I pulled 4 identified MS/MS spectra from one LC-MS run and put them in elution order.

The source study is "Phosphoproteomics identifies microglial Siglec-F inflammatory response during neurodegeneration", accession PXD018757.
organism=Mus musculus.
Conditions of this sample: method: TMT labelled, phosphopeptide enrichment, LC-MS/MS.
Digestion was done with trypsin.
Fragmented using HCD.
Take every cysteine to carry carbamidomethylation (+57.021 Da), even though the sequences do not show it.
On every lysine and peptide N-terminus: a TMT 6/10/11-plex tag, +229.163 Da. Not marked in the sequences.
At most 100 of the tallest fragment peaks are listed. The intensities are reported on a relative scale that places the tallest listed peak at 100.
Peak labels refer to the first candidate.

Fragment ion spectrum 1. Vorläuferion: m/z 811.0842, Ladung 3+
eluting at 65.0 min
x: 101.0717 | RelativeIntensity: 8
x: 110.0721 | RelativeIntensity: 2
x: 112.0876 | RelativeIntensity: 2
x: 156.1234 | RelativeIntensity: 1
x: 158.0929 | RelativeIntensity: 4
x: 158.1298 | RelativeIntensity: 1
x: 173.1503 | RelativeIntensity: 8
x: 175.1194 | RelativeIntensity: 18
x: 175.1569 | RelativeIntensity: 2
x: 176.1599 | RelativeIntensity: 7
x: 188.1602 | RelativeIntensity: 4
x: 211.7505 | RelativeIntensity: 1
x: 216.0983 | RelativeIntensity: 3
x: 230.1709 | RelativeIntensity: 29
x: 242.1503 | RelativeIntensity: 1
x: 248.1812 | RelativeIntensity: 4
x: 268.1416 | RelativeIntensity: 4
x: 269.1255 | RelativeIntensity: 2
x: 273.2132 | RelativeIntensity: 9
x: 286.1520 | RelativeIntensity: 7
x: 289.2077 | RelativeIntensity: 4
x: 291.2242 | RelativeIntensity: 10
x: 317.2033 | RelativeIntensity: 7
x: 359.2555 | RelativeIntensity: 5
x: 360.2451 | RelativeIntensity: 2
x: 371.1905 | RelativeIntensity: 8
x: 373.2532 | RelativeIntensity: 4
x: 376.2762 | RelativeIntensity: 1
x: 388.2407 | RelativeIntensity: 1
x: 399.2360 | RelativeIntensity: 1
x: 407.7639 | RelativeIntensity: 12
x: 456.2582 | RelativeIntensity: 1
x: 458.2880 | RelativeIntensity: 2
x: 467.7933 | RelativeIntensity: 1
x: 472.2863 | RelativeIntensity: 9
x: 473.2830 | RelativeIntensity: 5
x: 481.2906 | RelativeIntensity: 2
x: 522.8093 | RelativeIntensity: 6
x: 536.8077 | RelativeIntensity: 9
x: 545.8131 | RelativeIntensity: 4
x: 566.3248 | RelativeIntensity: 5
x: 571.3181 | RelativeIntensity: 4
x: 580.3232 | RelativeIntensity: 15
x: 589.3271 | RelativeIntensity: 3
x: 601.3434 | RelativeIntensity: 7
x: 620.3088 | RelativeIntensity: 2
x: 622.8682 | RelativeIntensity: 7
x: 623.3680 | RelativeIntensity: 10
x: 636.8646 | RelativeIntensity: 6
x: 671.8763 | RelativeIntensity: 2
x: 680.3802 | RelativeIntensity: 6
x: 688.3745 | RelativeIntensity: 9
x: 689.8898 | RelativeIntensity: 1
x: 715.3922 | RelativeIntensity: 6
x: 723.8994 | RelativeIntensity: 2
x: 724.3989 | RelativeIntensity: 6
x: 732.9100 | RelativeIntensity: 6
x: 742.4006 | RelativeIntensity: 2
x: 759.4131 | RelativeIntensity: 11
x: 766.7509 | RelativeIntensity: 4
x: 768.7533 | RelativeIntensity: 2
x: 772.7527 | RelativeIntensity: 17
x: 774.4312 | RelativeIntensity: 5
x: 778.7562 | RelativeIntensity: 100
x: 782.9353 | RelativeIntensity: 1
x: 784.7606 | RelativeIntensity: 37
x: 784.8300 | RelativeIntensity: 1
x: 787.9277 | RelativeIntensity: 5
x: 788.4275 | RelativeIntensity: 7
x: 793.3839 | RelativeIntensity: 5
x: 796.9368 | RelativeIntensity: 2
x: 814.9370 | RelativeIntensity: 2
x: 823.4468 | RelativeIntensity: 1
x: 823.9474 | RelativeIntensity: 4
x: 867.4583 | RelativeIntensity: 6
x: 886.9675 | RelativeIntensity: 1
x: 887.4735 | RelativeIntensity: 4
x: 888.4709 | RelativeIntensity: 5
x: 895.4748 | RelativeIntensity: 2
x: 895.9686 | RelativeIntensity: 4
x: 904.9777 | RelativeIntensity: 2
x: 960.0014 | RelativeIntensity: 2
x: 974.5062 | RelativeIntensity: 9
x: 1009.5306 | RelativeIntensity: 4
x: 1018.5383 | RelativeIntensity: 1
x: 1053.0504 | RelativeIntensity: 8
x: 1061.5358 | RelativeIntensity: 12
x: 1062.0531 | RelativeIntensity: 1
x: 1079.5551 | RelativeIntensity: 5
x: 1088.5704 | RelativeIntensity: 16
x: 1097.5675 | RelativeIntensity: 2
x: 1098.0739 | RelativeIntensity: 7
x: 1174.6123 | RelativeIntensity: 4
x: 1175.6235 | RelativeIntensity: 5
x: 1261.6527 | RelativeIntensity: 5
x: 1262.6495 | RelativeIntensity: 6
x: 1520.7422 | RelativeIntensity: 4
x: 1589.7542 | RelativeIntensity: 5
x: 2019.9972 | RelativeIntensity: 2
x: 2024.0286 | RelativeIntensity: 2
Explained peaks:
- 175.1194: y1
- 473.2830: y4
- 601.3434: y6
- 688.3745: y7
- 759.4131: y8
- 887.4735: y9
- 974.5062: y10
- 1061.5358: y11
- 1174.6123: y12
- 1261.6527: y13
- 317.2033: b1
- 388.2407: b2
- 373.2532: b3(2+)
- 158.0929: y1-NH3
- 286.1520: y2-NH3
- 399.2360: y3-NH3
- 456.2582: y4-NH3
- 895.4748: b4-NH3
- 407.7639: b4-H3PO4(2+)
- 472.2863: b5-H3PO4(2+)
- 536.8077: b6-H3PO4(2+)
- 580.3232: b7-H3PO4(2+)
- 620.3088: b7-H2O(2+)
- 636.8646: b8-H3PO4(2+)
- 680.3802: b9-H3PO4(2+)
- 723.8994: b10-H3PO4(2+)
- 787.9277: b11-H3PO4(2+)
- 823.4468: b12-H3PO4(2+)
- 289.2077: a1
- 360.2451: a2
- 216.0983: internal ASG
- 242.1503: internal AGL
- 101.0717: immonium Q
- 112.0876: immonium R-NH3
- 230.1709: cleaved tag
- 788.4275: b11-H3PO4(2+) isotope
- 1175.6235: y12 isotope
- 1262.6495: y13 isotope
Best match: SAKS(ph)EESLSSQASGAGLQR - near certain, 99%
Modified residues: phosphorylation on S4; Formula: C91[13C]8H170N27[15N]2O39P; Bonds covered: 13 of 18; From protein: Rho GTPase-activating protein 33 (Arhgap33, Q80YF9)

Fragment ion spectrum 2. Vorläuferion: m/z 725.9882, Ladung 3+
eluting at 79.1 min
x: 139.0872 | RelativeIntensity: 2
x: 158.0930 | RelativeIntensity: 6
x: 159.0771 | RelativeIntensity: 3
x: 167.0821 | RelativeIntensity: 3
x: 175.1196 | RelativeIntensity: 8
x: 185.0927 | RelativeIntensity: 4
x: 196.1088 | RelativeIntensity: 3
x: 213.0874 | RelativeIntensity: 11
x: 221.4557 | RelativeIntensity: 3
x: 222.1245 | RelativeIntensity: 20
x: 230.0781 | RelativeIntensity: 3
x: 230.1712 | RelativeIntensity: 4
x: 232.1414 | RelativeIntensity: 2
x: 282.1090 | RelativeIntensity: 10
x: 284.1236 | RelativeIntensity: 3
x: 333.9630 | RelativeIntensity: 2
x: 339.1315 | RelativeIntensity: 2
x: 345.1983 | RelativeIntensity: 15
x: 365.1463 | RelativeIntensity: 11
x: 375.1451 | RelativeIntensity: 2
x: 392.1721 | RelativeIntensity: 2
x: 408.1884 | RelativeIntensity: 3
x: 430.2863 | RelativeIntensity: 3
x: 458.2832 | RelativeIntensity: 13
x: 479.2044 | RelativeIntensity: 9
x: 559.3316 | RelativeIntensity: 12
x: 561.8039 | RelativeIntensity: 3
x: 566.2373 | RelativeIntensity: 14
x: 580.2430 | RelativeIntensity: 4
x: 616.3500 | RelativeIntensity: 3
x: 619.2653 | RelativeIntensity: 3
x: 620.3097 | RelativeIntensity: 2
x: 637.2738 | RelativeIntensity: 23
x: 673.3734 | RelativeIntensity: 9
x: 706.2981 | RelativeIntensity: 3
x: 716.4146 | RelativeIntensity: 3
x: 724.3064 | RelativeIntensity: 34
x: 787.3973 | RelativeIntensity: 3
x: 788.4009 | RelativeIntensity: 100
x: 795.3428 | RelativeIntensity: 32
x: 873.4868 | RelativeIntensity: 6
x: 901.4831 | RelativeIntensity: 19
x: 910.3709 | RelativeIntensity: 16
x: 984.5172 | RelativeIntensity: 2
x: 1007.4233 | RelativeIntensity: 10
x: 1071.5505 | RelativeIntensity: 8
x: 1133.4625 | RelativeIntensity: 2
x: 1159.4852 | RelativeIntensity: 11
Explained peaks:
- 175.1196: y1
- 232.1414: y2
- 392.1721: y3
- 479.2044: y4
- 566.2373: y5
- 637.2738: y6
- 724.3064: y7
- 795.3428: y8
- 910.3709: y9
- 1007.4233: y10
- 345.1983: b1
- 458.2832: b2
- 559.3316: b3
- 616.3500: b4
- 673.3734: b5
- 788.4009: b6
- 901.4831: b7
- 158.0930: y1-NH3
- 375.1451: y3-NH3
- 619.2653: y6-H2O
- 706.2981: y7-H2O
- 984.5172: b8-H2O
- 1071.5505: b9-H3PO4
- 430.2863: a2
- 873.4868: a7
- 159.0771: internal TG
- 185.0927: internal PD-CO
- 213.0874: internal PD
- 230.0781: internal GGD
- 284.1236: internal PDA
- 230.1712: cleaved tag
Best match: DLTGGDLTS(ph)PDASASSCGR - very likely, 85% or DLTGGDLT(ph)SPDASASSCGR - long shot, 10%
Too few site-determining ions to place the modification firmly.
Modified residues: phosphorylation on S9; Formula: C80[13C]4H140N24[15N]O38PS; Bonds covered: 17 of 18; From protein: Neurabin-1 (Ppp1r9a, H3BJD6)

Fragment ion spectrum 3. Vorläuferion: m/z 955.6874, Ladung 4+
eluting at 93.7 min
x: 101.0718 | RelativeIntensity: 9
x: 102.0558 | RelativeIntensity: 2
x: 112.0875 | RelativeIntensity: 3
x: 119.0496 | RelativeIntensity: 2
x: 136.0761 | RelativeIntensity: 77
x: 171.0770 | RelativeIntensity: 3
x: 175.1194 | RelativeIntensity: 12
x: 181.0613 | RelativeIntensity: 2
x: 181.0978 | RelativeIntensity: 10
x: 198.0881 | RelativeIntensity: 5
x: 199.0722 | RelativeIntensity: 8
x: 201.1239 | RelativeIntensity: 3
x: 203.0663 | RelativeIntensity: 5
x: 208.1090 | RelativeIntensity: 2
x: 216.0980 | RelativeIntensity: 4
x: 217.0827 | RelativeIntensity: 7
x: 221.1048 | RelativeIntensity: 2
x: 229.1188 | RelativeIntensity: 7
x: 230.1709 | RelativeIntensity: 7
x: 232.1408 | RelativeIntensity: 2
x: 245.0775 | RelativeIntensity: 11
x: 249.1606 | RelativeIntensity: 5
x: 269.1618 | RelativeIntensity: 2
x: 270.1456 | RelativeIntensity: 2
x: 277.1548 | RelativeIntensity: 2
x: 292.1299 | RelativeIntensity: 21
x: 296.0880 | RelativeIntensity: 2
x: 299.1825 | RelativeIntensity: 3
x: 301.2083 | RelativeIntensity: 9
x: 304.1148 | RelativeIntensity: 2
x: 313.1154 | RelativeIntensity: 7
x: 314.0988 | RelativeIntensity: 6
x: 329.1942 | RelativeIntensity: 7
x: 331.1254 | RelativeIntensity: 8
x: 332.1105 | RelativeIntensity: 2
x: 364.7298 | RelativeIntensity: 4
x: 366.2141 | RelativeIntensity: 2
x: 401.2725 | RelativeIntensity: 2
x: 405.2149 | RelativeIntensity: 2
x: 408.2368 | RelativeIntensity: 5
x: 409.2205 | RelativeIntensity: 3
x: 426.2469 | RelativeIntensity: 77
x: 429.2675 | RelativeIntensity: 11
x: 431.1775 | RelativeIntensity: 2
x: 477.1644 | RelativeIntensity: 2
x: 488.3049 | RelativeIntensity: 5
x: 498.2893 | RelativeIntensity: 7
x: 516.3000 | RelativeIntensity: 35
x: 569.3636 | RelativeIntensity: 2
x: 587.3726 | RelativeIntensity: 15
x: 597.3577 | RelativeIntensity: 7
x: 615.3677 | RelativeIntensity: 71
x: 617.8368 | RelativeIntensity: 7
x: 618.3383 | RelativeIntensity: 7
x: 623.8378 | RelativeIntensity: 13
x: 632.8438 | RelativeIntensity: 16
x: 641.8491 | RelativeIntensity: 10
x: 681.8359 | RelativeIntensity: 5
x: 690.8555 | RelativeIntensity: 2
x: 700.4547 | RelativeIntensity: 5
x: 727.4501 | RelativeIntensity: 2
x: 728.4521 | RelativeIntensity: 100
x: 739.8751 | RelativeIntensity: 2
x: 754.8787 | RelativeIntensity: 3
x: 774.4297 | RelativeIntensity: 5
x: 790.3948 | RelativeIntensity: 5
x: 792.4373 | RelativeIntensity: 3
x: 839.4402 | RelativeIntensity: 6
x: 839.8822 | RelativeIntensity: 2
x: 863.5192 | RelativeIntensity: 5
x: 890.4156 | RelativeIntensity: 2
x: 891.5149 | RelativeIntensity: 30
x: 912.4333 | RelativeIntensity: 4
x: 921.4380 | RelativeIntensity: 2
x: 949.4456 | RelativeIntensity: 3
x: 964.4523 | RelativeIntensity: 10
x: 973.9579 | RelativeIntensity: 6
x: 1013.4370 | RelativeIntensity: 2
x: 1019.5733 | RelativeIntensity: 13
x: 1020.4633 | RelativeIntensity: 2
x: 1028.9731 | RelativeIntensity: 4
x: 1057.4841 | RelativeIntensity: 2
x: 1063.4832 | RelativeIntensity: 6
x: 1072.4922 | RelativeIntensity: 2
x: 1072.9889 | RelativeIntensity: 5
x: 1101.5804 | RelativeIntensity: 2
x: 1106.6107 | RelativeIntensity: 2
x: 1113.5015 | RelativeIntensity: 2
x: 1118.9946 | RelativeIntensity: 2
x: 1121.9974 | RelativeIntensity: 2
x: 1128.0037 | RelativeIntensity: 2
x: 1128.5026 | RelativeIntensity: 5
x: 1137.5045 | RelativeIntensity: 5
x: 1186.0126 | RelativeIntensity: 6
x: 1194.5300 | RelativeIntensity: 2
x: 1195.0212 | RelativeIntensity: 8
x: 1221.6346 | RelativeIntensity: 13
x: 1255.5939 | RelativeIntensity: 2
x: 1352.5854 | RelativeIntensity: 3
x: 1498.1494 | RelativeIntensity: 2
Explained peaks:
- 175.1194: y1
- 232.1408: y2
- 329.1942: y3
- 426.2469: y4
- 890.4156: y8
- 681.8359: y13(2+)
- 1013.4370: y19(2+)
- 301.2083: b1
- 429.2675: b2
- 516.3000: b3
- 615.3677: b4
- 728.4521: b5
- 891.5149: b6
- 1019.5733: b7
- 1106.6107: b8
- 1221.6346: b9
- 408.2368: y4-H2O
- 409.2205: y4-NH3
- 792.4373: y8-H3PO4
- 632.8438: y13-H3PO4(2+)
- 754.8787: y15-H3PO4(2+)
- 790.3948: y16-H3PO4(2+)
- 964.4523: y19-H3PO4(2+)
- 1028.9731: y20-H3PO4(2+)
- 1072.4922: y21-H3PO4(2+)
- 1194.5300: y23-H3PO4(2+)
- 498.2893: b3-H2O
- 597.3577: b4-H2O
- 401.2725: a2
- 488.3049: a3
- 587.3726: a4
- 700.4547: a5
- 863.5192: a6
- 198.0881: internal QS-H2O
- 199.0722: internal ES-H2O
- 201.1239: internal LS
- 203.0663: internal SD
- 216.0980: internal QS
- 217.0827: internal ES
- 229.1188: internal DL
- 245.0775: internal DE
- 249.1606: internal LY-CO
- 277.1548: internal LY
- 292.1299: internal YQ
- 304.1148: internal SES
- 313.1154: internal QSD-H2O
- 314.0988: internal DES-H2O
- 331.1254: internal QSD
- 332.1105: internal DES
- 405.2149: internal LYQ
- 431.1775: internal SDLD
- 101.0718: immonium Q
- 102.0558: immonium E
- 112.0875: immonium R-NH3
- 136.0761: immonium Y
- 230.1709: cleaved tag
- 1072.9889: y21-H3PO4(2+) isotope
Best match: AQSVLYQSDLDESESCTAEDGATSRPLSS(ph)PPGR - very likely, 85% or AQSVLYQSDLDESESCTAEDGATSRPLS(ph)SPPGR - long shot, 15%
Too few site-determining ions to place the modification firmly.
Modified residues: phosphorylation on S29; Formula: C151[13C]4H249N43[15N]O64PS; Bonds covered: 16 of 32; From protein: Adhesion G protein-coupled receptor L1 (Adgrl1, Q80TR1)

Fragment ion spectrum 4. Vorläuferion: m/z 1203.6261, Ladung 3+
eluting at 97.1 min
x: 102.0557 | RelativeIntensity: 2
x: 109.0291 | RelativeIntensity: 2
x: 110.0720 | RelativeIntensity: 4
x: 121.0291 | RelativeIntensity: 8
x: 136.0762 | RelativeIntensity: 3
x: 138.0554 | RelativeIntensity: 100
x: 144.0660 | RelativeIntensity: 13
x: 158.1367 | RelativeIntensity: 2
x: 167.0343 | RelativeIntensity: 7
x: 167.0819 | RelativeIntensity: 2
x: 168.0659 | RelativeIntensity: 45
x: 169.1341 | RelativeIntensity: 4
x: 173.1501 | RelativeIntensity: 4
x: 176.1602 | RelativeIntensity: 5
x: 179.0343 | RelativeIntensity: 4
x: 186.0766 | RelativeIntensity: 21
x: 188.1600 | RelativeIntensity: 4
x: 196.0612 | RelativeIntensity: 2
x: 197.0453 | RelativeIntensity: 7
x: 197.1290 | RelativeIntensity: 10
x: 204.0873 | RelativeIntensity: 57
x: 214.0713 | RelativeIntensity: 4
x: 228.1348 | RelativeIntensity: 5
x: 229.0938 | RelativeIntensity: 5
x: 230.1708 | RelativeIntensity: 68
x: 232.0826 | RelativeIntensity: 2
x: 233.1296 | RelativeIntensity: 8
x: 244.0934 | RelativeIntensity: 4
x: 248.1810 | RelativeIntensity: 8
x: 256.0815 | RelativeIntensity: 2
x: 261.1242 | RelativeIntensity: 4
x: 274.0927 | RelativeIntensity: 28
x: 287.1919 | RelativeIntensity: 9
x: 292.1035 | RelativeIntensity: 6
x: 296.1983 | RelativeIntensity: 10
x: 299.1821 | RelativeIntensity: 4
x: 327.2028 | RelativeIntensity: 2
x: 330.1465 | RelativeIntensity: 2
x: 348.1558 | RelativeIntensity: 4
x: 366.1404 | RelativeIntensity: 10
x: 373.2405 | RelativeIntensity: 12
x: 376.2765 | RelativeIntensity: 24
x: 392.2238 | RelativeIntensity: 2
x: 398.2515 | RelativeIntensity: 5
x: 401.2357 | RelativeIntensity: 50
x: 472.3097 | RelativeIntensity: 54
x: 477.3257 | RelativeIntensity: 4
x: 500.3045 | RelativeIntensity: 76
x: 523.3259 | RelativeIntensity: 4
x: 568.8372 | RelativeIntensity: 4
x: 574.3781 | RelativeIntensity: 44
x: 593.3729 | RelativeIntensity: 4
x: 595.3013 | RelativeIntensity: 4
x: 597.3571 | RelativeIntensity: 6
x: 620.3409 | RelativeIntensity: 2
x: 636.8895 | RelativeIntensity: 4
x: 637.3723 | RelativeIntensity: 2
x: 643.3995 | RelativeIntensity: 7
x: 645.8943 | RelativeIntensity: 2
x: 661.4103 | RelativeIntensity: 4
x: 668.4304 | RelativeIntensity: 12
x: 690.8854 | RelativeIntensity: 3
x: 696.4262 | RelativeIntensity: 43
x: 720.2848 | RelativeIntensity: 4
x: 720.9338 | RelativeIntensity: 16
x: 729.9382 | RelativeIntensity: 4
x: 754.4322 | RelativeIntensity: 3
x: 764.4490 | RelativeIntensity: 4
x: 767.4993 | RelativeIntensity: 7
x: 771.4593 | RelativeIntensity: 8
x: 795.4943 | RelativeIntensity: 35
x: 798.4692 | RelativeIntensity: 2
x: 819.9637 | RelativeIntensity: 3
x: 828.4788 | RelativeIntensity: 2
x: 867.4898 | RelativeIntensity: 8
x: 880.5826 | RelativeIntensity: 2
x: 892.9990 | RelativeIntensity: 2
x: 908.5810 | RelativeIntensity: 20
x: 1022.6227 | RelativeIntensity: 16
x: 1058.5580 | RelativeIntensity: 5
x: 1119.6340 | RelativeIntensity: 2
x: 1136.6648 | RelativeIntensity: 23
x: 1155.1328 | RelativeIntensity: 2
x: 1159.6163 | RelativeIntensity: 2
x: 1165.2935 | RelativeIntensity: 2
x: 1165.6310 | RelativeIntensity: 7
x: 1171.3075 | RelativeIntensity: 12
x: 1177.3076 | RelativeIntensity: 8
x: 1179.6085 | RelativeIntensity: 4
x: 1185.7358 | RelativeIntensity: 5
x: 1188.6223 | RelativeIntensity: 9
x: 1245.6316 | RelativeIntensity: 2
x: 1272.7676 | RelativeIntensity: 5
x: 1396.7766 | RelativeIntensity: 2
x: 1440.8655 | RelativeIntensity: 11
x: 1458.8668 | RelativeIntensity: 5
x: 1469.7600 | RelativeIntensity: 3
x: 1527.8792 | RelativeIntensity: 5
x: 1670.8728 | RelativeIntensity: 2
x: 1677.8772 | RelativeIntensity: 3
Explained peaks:
- 376.2765: y1
- 477.3257: y2
- 574.3781: y3
- 287.1919: b1
- 401.2357: b2
- 500.3045: b3
- 597.3571: b4
- 696.4262: b5
- 795.4943: b6
- 908.5810: b7
- 1022.6227: b8
- 1136.6648: b9
- 1396.7766: b11
- 643.3995: y4-H3PO4
- 771.4593: y5-H3PO4
- 1185.7358: y7-H3PO4
- 593.3729: y7-H3PO4(2+)
- 1272.7676: y8-H3PO4
- 636.8895: y8-H3PO4(2+)
- 1440.8655: y10-H3PO4
- 720.9338: y10-H3PO4(2+)
- 764.4490: y11-H3PO4(2+)
- 828.4788: y12-H3PO4(2+)
- 892.9990: y13-H3PO4(2+)
- 1119.6340: b9-NH3
- 373.2405: a2
- 472.3097: a3
- 668.4304: a5
- 767.4993: a6
- 880.5826: a7
- 169.1341: internal VP-CO
- 197.1290: internal VP
- 228.1348: internal LN
- 229.0938: internal NN
- 233.1296: internal PY-CO
- 244.0934: internal EN
- 261.1242: internal PY
- 296.1983: internal VPV
- 327.2028: internal VLN
- 330.1465: internal PYS-H2O
- 348.1558: internal PYS
- 523.3259: internal PVVLN
- 637.3723: internal PVVLNN
- 720.2848: internal PYSENE
- 798.4692: internal PASGKQ
- 102.0557: immonium E
- 136.0762: immonium Y
- 230.1708: cleaved tag
Best match: GNVPVVLNNPYSENEQSPASGKQS(ph)PTK - very likely, 95%
Modified residues: phosphorylation on S24; Formula: C145[13C]12H254N38[15N]3O53P; Bonds covered: 13 of 26; From protein: Nitric oxide synthase 1 (Nos1, Q9Z0J4)